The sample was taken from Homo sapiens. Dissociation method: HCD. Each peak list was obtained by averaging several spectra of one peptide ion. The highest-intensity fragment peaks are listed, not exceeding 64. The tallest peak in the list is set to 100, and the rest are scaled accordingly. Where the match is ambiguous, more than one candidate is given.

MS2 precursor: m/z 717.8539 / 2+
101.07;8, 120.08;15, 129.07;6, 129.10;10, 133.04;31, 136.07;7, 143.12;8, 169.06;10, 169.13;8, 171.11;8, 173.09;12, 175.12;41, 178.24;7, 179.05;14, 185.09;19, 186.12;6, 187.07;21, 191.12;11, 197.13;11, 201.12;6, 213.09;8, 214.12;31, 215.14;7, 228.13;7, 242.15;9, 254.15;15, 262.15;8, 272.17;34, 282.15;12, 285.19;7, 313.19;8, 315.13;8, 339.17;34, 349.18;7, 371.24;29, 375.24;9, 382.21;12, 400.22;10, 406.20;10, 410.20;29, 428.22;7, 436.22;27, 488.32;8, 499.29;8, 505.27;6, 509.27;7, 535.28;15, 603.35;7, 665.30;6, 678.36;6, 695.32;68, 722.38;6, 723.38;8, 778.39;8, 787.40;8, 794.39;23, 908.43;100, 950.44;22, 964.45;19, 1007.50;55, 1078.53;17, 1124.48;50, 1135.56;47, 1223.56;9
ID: EGIGAVNVC(cam)VSSSR
Assignment confidence: almost certain
Chemical formula: C57H99N19O22S | Monoisotopic mass: 1433.6933 Da | Backbone bonds with an ion: 12 of 13 | Protein: Keratin, type II cuticular Hb1 (KRT81, Q14533) | Residues whose order the peaks leave open: E1-G2
Annotation:
101.07;8 = internal GA-CO, 120.08;15 = ?, 129.07;6 = internal GA, 129.10;10 = ?, 133.04;31 = C(cam) immonium, 136.07;7 = ?, 143.12;8 = internal GI-CO, 169.06;10 = b2-H2O, 169.13;8 = ?, 171.11;8 = internal GI, 173.09;12 = ?, 175.12;41 = y1, 178.24;7 = ?, 179.05;14 = ?, 185.09;19 = ?, 186.12;6 = internal VN-CO, 187.07;21 = b2, 191.12;11 = ?, 197.13;11 = ?, 201.12;6 = ?, 213.09;8 = ?, 214.12;31 = internal VN, 215.14;7 = ?, 228.13;7 = internal GIG, 242.15;9 = internal IGA, 254.15;15 = ?, 262.15;8 = y2, 272.17;34 = ?, 282.15;12 = b3-H2O, 285.19;7 = ?, 313.19;8 = internal VNV, 315.13;8 = ?, 339.17;34 = b4-H2O, 349.18;7 = y3, 371.24;29 = ?, 375.24;9 = ?, 382.21;12 = ?, 400.22;10 = a5, 406.20;10 = ?, 410.20;29 = b5-H2O, 428.22;7 = b5, 436.22;27 = y4, 488.32;8 = ?, 499.29;8 = ?, 505.27;6 = ?, 509.27;7 = b6-H2O, 535.28;15 = y5, 603.35;7 = ?, 665.30;6 = ?, 678.36;6 = ?, 695.32;68 = y6, 722.38;6 = b8-H2O, 723.38;8 = ?, 778.39;8 = ?, 787.40;8 = ?, 794.39;23 = y7, 908.43;100 = y8, 950.44;22 = ?, 964.45;19 = ?, 1007.50;55 = y9, 1078.53;17 = y10, 1124.48;50 = ?, 1135.56;47 = y11, 1223.56;9 = ?